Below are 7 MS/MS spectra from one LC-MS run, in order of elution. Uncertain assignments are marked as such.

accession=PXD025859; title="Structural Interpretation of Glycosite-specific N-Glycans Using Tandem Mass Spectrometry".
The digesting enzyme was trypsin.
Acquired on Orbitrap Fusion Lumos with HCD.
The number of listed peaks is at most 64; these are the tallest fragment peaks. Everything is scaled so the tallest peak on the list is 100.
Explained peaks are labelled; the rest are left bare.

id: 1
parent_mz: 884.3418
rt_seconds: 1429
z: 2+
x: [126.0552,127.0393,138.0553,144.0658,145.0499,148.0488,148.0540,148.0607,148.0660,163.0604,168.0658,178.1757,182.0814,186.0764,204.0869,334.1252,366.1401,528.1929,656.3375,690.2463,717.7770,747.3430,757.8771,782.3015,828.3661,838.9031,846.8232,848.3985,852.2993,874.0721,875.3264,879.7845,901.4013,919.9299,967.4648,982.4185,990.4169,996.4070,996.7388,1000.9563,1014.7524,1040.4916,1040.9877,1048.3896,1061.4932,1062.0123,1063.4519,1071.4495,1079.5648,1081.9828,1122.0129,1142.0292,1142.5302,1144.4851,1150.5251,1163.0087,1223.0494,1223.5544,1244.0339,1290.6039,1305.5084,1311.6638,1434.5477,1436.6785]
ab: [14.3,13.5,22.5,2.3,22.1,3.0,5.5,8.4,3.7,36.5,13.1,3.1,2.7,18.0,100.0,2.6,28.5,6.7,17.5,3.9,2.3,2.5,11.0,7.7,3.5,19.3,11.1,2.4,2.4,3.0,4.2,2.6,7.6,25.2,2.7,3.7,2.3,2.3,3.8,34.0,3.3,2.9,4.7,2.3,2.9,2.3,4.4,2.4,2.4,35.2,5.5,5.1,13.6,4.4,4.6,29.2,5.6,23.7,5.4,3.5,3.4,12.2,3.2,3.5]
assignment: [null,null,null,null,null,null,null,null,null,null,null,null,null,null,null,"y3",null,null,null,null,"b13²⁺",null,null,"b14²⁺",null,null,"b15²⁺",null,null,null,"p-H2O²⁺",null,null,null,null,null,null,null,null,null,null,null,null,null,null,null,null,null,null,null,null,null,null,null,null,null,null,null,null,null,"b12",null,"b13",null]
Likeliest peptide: EGSSEKDEGEQEEEEG - 0.75 or another sequence or form - 0.25

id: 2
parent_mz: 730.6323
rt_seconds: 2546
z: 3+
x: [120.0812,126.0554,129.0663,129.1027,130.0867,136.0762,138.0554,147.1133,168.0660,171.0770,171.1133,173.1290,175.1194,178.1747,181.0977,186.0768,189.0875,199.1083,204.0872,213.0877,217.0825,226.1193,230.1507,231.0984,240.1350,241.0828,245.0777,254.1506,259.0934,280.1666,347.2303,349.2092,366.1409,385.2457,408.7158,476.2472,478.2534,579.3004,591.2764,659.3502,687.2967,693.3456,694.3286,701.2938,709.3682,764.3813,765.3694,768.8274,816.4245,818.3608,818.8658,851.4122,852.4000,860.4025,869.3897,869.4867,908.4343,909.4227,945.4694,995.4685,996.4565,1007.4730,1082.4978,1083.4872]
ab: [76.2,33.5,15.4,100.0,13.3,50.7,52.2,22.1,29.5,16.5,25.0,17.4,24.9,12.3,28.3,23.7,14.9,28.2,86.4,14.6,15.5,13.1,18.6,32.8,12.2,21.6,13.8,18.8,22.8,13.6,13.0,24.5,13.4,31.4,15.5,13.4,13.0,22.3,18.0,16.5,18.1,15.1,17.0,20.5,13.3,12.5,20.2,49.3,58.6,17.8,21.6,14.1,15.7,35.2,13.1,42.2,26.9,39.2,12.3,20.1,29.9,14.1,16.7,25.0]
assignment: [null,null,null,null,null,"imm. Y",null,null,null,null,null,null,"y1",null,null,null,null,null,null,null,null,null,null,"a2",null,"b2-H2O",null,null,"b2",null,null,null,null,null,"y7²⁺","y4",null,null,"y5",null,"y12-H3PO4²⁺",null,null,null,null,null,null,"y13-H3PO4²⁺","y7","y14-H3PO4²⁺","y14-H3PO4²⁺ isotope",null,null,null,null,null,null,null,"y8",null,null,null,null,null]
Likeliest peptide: EEPTVYS[Phospho]DDEEPKDETAR - 0.85 or another sequence or form - 0.15
Modified residues: phosphorylation on S7
Calculated mass: 2188.8685 Da
Cleavages seen: 6 of 17
Organism: Mus musculus

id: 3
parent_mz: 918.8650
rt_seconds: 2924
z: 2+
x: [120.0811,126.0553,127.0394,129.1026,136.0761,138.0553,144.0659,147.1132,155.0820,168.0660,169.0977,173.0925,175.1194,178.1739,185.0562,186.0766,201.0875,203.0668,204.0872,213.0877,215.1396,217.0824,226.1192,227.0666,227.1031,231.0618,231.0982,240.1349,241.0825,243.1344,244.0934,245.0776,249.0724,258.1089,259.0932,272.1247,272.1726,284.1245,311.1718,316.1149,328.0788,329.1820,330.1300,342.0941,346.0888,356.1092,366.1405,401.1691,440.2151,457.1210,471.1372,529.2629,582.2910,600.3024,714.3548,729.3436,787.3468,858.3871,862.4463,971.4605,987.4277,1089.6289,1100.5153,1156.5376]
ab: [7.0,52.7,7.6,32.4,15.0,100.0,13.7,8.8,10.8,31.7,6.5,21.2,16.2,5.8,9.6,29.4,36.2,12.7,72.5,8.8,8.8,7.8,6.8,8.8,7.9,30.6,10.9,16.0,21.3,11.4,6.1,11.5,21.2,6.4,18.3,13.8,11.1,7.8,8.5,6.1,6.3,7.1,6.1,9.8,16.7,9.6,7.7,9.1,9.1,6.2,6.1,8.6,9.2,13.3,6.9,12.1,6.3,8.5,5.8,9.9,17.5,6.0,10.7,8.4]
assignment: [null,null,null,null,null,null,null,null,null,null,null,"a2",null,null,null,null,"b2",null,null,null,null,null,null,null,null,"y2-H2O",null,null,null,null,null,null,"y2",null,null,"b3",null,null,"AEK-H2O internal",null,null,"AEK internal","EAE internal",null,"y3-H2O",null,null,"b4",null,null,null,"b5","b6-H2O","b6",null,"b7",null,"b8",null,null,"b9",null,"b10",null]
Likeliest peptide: AEAEKAEEELEEDDDD - 0.99
Modified residues: none
Calculated mass: 1835.7069 Da
Cleavages seen: 10 of 15
Organism: Mus musculus

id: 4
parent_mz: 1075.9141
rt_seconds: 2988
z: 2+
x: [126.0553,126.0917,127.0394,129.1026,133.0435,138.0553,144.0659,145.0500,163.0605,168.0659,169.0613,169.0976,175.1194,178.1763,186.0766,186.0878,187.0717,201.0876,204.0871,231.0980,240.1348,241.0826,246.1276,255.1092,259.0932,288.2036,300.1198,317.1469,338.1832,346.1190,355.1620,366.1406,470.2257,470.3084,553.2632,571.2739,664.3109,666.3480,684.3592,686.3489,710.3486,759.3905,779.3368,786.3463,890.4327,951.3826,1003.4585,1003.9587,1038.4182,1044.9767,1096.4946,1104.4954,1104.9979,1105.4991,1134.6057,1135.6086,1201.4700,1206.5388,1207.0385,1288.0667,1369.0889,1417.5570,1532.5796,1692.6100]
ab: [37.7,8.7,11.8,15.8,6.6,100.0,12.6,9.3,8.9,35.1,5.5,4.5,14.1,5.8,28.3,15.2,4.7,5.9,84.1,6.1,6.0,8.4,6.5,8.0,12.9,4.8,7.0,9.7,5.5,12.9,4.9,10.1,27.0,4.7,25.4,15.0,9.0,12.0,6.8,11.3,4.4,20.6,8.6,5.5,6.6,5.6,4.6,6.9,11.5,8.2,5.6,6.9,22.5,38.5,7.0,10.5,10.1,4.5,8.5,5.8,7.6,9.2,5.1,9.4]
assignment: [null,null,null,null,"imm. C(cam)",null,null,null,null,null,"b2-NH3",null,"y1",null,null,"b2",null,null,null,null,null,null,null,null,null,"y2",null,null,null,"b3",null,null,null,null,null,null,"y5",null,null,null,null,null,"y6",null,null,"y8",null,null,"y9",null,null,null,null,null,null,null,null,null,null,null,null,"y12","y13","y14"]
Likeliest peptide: GQC[Carbamidomethyl]IC[Carbamidomethyl]DSEYSGDDC[Carbamidomethyl]SELR - 0.90
Modified residues: carbamidomethylation on C3, carbamidomethylation on C5 and carbamidomethylation on C14
Calculated mass: 2149.7987 Da
Cleavages seen: 11 of 17

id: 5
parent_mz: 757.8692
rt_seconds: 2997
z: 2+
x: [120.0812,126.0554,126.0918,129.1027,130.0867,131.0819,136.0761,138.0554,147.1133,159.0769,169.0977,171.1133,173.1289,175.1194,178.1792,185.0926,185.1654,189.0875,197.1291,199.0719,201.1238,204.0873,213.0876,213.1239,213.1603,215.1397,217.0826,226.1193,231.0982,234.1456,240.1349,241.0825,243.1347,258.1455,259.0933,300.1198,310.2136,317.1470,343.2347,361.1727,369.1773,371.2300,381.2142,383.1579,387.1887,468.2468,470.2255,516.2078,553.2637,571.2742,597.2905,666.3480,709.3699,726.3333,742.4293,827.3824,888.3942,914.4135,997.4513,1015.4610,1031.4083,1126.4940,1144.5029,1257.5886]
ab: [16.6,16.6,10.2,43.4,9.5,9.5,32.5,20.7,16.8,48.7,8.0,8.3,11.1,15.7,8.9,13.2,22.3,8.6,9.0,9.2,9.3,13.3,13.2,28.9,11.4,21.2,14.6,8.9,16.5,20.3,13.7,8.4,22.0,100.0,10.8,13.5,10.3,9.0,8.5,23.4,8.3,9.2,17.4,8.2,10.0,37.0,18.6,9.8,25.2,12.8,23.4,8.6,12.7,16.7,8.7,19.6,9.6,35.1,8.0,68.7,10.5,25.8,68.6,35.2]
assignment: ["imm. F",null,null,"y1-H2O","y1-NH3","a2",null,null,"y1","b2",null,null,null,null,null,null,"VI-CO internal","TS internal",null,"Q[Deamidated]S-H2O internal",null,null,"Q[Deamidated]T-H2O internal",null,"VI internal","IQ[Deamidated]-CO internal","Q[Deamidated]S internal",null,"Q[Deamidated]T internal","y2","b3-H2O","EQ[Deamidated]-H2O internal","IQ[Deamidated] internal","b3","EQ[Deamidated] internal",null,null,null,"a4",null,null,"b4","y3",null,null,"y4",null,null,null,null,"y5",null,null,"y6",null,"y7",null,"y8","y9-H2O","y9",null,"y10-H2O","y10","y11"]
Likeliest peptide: TGVIQ[Deamidated]TSTEQ[Deamidated]SFSK - 0.99
Modified residues: deamidation on Q5 and deamidation on Q10
Calculated mass: 1513.7148 Da
Cleavages seen: 12 of 13
Organism: Mus musculus

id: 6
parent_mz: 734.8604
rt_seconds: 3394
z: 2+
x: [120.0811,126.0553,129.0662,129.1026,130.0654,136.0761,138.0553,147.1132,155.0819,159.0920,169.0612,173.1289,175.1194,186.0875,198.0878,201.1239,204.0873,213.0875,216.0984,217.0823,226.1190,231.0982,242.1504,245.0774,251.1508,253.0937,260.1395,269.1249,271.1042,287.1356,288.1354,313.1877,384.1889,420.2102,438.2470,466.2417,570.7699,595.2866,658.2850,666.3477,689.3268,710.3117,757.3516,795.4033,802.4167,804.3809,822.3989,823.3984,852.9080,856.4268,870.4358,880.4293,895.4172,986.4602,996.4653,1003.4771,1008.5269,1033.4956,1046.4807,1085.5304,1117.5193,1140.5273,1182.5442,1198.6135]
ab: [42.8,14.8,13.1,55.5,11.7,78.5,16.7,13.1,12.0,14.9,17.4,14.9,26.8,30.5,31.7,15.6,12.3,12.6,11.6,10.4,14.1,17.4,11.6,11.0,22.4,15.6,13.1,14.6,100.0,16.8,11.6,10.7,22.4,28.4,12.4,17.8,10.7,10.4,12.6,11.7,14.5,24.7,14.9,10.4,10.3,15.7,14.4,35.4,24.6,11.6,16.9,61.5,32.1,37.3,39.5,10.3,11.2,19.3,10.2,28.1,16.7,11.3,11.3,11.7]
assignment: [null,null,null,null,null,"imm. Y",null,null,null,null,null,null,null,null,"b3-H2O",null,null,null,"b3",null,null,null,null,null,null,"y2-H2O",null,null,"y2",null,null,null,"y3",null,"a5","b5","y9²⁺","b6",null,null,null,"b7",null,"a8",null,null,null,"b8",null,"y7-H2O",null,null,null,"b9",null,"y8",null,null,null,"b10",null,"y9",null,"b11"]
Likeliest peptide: GSALHEDIYVLHD - 0.99
Modified residues: none
Calculated mass: 1467.6994 Da
Cleavages seen: 9 of 12
Organism: Mus musculus

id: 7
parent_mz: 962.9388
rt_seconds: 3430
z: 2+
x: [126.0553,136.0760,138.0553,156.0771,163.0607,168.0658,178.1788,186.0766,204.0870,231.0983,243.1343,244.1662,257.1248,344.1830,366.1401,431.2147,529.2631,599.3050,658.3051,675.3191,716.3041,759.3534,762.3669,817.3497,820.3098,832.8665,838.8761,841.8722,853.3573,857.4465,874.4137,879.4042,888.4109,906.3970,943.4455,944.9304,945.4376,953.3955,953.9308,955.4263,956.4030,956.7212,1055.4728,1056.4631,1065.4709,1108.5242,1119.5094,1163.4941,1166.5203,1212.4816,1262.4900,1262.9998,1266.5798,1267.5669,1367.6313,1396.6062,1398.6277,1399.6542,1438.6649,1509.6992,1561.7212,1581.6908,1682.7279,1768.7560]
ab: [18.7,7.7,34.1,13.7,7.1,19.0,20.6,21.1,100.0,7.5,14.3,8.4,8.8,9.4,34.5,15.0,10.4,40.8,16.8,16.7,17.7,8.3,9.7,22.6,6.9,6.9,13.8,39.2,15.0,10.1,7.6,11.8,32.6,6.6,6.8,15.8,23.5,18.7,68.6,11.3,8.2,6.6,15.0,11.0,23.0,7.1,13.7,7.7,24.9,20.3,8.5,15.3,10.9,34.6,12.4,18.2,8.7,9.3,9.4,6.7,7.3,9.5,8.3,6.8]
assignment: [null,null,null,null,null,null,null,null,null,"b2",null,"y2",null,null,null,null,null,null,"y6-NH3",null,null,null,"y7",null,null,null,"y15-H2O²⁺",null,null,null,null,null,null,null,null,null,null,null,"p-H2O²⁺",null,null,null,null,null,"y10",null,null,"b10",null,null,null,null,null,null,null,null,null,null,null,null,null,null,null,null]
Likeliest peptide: TEKEEDKSDTSSSQ[Deamidated]QPK - 0.20 or TEKEEDKSDTSSSQQ[Deamidated]PK - 0.05 or another sequence or form - 0.75
The doubt is over which residue is modified.